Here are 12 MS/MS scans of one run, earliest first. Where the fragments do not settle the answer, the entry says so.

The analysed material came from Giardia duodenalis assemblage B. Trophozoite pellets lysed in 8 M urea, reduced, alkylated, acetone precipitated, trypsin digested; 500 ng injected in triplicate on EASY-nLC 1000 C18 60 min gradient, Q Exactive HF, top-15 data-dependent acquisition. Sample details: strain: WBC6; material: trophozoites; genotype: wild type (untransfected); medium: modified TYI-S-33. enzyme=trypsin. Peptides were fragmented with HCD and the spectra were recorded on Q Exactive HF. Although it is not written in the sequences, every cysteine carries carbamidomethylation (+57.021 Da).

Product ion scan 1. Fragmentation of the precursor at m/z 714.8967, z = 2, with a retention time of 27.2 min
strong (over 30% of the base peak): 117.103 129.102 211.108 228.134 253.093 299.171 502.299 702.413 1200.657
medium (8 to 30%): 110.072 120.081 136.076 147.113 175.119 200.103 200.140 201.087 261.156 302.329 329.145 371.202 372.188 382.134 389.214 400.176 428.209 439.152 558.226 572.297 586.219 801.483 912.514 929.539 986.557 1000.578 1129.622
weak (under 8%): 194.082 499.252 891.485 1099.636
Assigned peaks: 129.10 (y1-H2O); 147.11 (y1); 200.10 (int QA); 200.14 (a2); 201.09 (int AE); 211.11 (b2-NH3); 228.13 (b2); 261.16 (y2); 299.17 (b3); 329.15 (int QAE); 371.20 (y3-H2O); 372.19 (y3-NH3); 389.21 (y3); 499.25 (b5); 502.30 (y4); 702.41 (y6); 801.48 (y7); 912.51 (y8-NH3); 929.54 (y8); 1000.58 (y9); 1129.62 (y10); 1200.66 (y11)
Top hit: VQAEAQVSIIQNK selected as M+1 - 0.99
Theoretical neutral mass: 1426.7780 Da
Share of listed intensity explained: 69%
Bond coverage: 10 of 12
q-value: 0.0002
Organism: Giardia duodenalis
Residues whose order the peaks leave open: V1-Q2, S8-I9

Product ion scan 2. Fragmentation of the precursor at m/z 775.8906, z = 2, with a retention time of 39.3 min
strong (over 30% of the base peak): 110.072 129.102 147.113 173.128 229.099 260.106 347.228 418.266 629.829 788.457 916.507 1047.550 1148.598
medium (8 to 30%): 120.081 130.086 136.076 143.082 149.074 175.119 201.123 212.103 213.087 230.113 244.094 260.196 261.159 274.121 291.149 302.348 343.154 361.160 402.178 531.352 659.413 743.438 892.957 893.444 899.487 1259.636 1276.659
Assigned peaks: 129.10 (y1-H2O); 130.09 (y1-NH3); 143.08 (b2); 147.11 (y1); 173.13 (int SL-CO); 201.12 (int SL); 212.10 (int QT-H2O); 230.11 (int QT); 260.11 (int MQ); 260.20 (y2); 274.12 (b3); 347.23 (y3); 402.18 (b4); 418.27 (y4); 531.35 (y5); 629.83 (y11-H2O 2+); 659.41 (y6); 788.46 (y7); 899.49 (y8-NH3); 916.51 (y8); 1047.55 (y9); 1148.60 (y10); 1259.64 (y11-NH3); 1276.66 (y11)
Top hit: AAMQTMQEQLASLK selected as M+1 - 0.99
Theoretical neutral mass: 1548.7640 Da
Share of listed intensity explained: 70%
Bond coverage: 12 of 13
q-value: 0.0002
Residues whose order the peaks leave open: none

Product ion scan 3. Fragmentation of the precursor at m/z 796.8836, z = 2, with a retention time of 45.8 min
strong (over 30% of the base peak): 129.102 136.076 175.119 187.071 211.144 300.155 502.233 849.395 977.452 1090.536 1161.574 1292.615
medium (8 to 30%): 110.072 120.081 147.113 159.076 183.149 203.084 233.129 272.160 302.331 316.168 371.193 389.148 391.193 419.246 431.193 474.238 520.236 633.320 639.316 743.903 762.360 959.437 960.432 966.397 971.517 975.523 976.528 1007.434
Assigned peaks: 159.08 (a2); 175.12 (y1); 187.07 (b2); 203.08 (int MA); 272.16 (a3); 300.16 (b3); 316.17 (int AIM); 391.19 (y3); 431.19 (b4); 474.24 (a5); 502.23 (b5); 520.24 (y4); 633.32 (y5); 762.36 (y6); 849.40 (y7); 960.43 (y8-NH3); 977.45 (y8); 1090.54 (y9); 1161.57 (y10); 1292.62 (y11)
Top hit: DAIMALQSELESER selected as M+1 - 0.99
Theoretical neutral mass: 1590.7559 Da
Share of listed intensity explained: 65%
Bond coverage: 11 of 13
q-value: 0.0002
Residues whose order the peaks leave open: D1-A2, S12-E13

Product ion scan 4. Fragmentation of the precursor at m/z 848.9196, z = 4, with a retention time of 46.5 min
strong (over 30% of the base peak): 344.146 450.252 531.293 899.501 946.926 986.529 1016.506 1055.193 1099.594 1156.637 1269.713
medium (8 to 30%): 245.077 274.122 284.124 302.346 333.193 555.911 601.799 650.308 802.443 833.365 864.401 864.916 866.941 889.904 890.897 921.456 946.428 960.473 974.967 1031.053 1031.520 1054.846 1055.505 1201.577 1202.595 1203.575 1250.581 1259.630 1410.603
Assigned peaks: 245.08 (int ED); 284.12 (int DPA); 333.19 (y2); 344.15 (b3); 450.25 (y8 2+); 531.29 (y4); 802.44 (y7); 899.50 (y8); 960.47 (y27 3+); 986.53 (y9); 1016.51 (y29 3+); 1054.85 (y30 3+); 1099.59 (y10); 1156.64 (y11); 1269.71 (y12); 1410.60 (b14-H2O)
Top hit: VEDPAGSGSCSQRPPQMHSILGLSPSALPTWK selected as M+2 - 0.70 or VEDPAGSGSCSQRPPQ(deam)MHSILGLSPSALPTWK selected as M+1 - 0.15 or VEDPAGSGSCSQ(deam)RPPQMHSILGLSPSALPTWK selected as M+1 - 0.05
Deamidation and a 13C precursor both add about 1 Da.

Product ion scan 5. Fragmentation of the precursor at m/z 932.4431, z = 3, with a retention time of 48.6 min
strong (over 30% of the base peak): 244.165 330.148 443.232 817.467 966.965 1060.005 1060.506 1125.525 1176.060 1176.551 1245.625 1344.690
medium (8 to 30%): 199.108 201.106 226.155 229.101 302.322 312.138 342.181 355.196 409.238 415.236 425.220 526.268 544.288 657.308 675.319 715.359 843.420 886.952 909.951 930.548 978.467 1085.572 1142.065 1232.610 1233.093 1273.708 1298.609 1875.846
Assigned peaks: 199.11 (b2); 201.11 (int PM-CO); 226.16 (y2-H2O); 229.10 (int PM); 244.17 (y2); 312.14 (b3-H2O); 330.15 (b3); 355.20 (y3-H2O); 415.24 (a4); 425.22 (b4-H2O); 443.23 (b4); 526.27 (b5-H2O); 657.31 (b6-H2O); 675.32 (b6); 715.36 (y7); 886.95 (y16 2+); 966.97 (y17 2+); 1060.01 (y18 2+); 1060.51 (y18 2+ isotope); 1125.53 (y19 2+); 1176.06 (y20 2+); 1245.63 (y11); 1344.69 (y12)
Top hit: TPMLTMWCSNNIVCTLRPSGTEPK selected as M+2 - 0.99
Theoretical neutral mass: 2792.3118 Da
Share of listed intensity explained: 66%
Bond coverage: 11 of 23
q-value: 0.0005
Residues whose order the peaks leave open: T1-P2, S9-I12, C14-R17, P18-E22, P23-K24

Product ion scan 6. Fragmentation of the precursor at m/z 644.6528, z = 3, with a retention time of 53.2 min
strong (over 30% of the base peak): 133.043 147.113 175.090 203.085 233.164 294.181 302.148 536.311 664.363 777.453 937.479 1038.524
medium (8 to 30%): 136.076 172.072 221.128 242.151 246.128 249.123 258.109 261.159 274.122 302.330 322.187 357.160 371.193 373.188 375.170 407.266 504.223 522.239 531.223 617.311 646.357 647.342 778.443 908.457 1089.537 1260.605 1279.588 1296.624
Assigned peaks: 133.04 (immonium C(cam)); 147.11 (y1); 172.07 (int GN); 175.09 (a2); 203.09 (b2); 221.13 (int TF-CO); 233.16 (int FI-CO); 242.15 (int IQ); 246.13 (a3); 249.12 (int TF); 258.11 (int QE); 261.16 (int FI); 274.12 (b3); 294.18 (y2); 357.16 (b4-H2O); 371.19 (int IQE); 375.17 (b4); 407.27 (y3); 522.24 (b5); 531.22 (int CIQE); 536.31 (y4); 617.31 (b6-H2O); 646.36 (y5-H2O); 647.34 (y5-NH3); 664.36 (y5); 777.45 (y6); 937.48 (y7); 1038.52 (y8); 1296.62 (y11)
Top hit: MAATFIGNSTCIQELFK selected as M+1 - 0.99
Theoretical neutral mass: 1929.9329 Da
Share of listed intensity explained: 82%
Bond coverage: 13 of 16
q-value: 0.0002
Organism: Giardia duodenalis
Residues whose order the peaks leave open: M1-A2, G7-S9

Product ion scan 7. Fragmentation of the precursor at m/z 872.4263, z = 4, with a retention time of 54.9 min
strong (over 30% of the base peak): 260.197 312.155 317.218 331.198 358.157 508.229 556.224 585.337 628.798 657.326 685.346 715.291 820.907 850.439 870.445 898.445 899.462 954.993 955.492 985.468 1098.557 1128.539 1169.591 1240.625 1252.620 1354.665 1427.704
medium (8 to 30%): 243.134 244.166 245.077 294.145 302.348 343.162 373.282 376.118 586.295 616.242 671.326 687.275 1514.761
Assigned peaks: 260.20 (y2); 358.16 (b3); 373.28 (y3); 508.23 (b9 2+); 616.24 (b5); 628.80 (b11 2+); 685.35 (b12 2+); 1128.54 (b10); 1252.62 (y10); 1514.76 (y12)
Top hit: HGYEEVKGDIQLLCAQEYVDTHTFYDILK selected as M+2 - 0.90
Theoretical neutral mass: 3483.6657 Da
Share of listed intensity explained: 19%
Bond coverage: 10 of 28
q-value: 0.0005
Residues whose order the peaks leave open: H1-Y3, V6-D9, L13-E17, Y18-V19, D20-D26, L28-K29

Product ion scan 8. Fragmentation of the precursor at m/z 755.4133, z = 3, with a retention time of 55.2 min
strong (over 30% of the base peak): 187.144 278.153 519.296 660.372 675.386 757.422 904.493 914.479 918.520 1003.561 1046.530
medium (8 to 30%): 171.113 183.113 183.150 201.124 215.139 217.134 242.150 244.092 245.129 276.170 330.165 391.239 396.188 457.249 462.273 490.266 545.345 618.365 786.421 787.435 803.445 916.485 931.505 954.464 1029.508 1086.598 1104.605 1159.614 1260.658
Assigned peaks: 171.11 (b2); 183.11 (int VT-H2O); 187.14 (int TL-CO); 201.12 (int VT); 215.14 (int TL); 217.13 (int PF-CO); 242.15 (int GAL); 244.09 (int DQ); 245.13 (int PF); 276.17 (int FK); 278.15 (y2); 330.17 (int TLD); 391.24 (y3); 462.27 (y4); 490.27 (int FKVD); 519.30 (y5); 545.35 (b5); 618.37 (y6); 660.37 (b6); 675.39 (y7); 757.42 (b7); 786.42 (y8-NH3); 803.45 (y8); 904.49 (b8); 914.48 (y9-NH3); 931.51 (y9); 1003.56 (b9); 1029.51 (y10-NH3); 1046.53 (y10); 1086.60 (b10-H2O); 1104.61 (b10); 1159.61 (y11); 1260.66 (y12)
Top hit: GIFKVDPFVTLDQQGVGALMK selected as M+1 - 0.99
Theoretical neutral mass: 2262.2082 Da
Share of listed intensity explained: 89%
Bond coverage: 16 of 20
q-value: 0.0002
Organism: Giardia duodenalis
Residues whose order the peaks leave open: G1-I2, F3-V5, M20-K21

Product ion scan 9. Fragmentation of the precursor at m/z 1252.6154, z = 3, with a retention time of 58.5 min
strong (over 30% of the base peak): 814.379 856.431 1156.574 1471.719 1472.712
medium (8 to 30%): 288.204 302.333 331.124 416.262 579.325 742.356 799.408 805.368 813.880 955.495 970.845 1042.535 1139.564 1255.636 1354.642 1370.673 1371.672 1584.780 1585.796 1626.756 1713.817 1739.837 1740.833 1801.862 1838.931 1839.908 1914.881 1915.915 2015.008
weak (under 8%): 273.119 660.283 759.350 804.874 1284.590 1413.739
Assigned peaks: 273.12 (int ASN); 288.20 (y2); 331.12 (a3); 416.26 (y3); 579.33 (y4); 799.41 (y6); 804.87 (b16-H2O 2+); 805.37 (b16-NH3 2+); 813.88 (b16 2+); 814.38 (b16 2+ isotope); 856.43 (y7); 955.50 (y8); 1042.54 (y9); 1139.56 (y10-NH3); 1156.57 (y10); 1255.64 (y11); 1354.64 (b13); 1370.67 (y12); 1371.67 (y12 isotope); 1471.72 (y13); 1472.71 (y13 isotope); 1584.78 (y14); 1585.80 (y14 isotope); 1626.76 (b16); 1739.84 (b17); 1740.83 (b17 isotope); 1838.93 (b18)
Top hit: DDQGGVSLLHNFASNAIVNSELTDVNSVGGYYQLR selected as M+3 - 0.90 or DDQGGVSLLHNFASNAIVN(deam)SELTDVNSVGGYYQLR selected as M+2 - 0.10
Deamidation and a 13C precursor both add about 1 Da.
Theoretical neutral mass: 3751.8078 Da
Share of listed intensity explained: 83%
Bond coverage: 16 of 34
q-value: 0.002
Residues whose order the peaks leave open: D1-A13, S14-A16, N19-E21, G30-Y31, L34-R35

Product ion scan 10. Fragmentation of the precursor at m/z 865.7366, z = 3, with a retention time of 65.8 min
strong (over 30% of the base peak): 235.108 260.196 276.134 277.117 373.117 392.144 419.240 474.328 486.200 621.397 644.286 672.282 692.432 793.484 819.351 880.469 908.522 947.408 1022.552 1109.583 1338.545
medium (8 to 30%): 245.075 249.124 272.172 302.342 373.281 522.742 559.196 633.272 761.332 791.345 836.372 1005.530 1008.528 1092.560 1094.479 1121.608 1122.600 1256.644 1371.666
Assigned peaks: 235.11 (int FS); 245.08 (int ED); 249.12 (int FT); 260.20 (y2); 276.13 (int FQ); 277.12 (int FE); 373.12 (int PDC); 373.28 (y3); 392.14 (int FED); 474.33 (y4); 486.20 (int PDCI); 559.20 (b4); 621.40 (y5); 633.27 (int PDCIF); 644.29 (a5); 672.28 (b5); 692.43 (y6); 761.33 (int PDCIFQ); 793.48 (y7); 819.35 (b6); 947.41 (b7); 1005.53 (y9-NH3); 1022.55 (y9); 1092.56 (y10-NH3); 1094.48 (b8); 1109.58 (y10); 1256.64 (y11); 1338.55 (b10); 1371.67 (y12)
Top hit: WPDCIFQFEDFSNDTAFTLLK selected as M+1 - 0.99
Theoretical neutral mass: 2593.1835 Da
Share of listed intensity explained: 82%
Bond coverage: 15 of 20
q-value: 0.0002
Residues whose order the peaks leave open: W1-C4, N13-D14, L20-K21

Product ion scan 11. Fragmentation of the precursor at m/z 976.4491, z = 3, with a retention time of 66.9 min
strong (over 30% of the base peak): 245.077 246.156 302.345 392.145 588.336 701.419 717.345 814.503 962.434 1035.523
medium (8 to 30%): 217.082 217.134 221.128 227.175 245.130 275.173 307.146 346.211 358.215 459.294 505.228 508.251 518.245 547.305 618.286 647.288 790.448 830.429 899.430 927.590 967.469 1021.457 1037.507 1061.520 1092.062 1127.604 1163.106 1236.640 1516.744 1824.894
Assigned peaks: 217.08 (a2); 217.13 (int PF-CO); 227.18 (int IL); 245.08 (b2); 245.13 (int PF); 275.17 (y2); 346.21 (y3); 358.22 (int FIP); 392.15 (b3); 459.29 (y4); 505.23 (b4); 518.25 (int PFLC); 588.34 (y5); 647.29 (int PFLCE); 701.42 (y6); 814.50 (y7); 927.59 (y8); 1516.74 (y13)
Top hit: DEFIPFLCECVDDDDEILIELAQK selected as M+1 - 0.90
Theoretical neutral mass: 2925.3300 Da
Share of listed intensity explained: 54%
Bond coverage: 11 of 23
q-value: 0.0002
Organism: Giardia duodenalis
Residues whose order the peaks leave open: D1-E2, P5-V11, D12-E16, Q23-K24

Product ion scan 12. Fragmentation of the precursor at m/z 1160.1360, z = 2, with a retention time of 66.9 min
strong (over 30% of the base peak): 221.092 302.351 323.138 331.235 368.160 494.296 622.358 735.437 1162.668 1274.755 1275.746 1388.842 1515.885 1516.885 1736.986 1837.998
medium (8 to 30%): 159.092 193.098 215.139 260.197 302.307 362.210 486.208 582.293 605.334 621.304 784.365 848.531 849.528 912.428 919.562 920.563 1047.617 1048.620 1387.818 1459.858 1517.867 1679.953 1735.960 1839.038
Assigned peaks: 193.10 (a2); 215.14 (int LT); 221.09 (b2); 260.20 (y2); 331.24 (y3); 362.21 (int FLT); 368.16 (b3); 494.30 (y4); 582.29 (b5); 605.33 (y5-NH3); 621.30 (b6-H2O); 622.36 (y5); 735.44 (y6); 784.37 (b7-H2O); 848.53 (y7); 849.53 (y7 isotope); 912.43 (b9-H2O); 919.56 (y8); 920.56 (y8 isotope); 1047.62 (y9); 1048.62 (y9 isotope); 1274.76 (y11); 1387.82 (y12); 1515.89 (y14); 1516.89 (y14 isotope); 1735.96 (y16)
Top hit: GYFLTGYGALLNQALIQYALK selected as M+2 - 0.95
Theoretical neutral mass: 2316.2518 Da
Share of listed intensity explained: 64%
Bond coverage: 14 of 20
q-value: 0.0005
Organism: Giardia duodenalis
Residues whose order the peaks leave open: G1-Y2, L4-T5, G6-Y7, G8-A9, L11-N12, L20-K21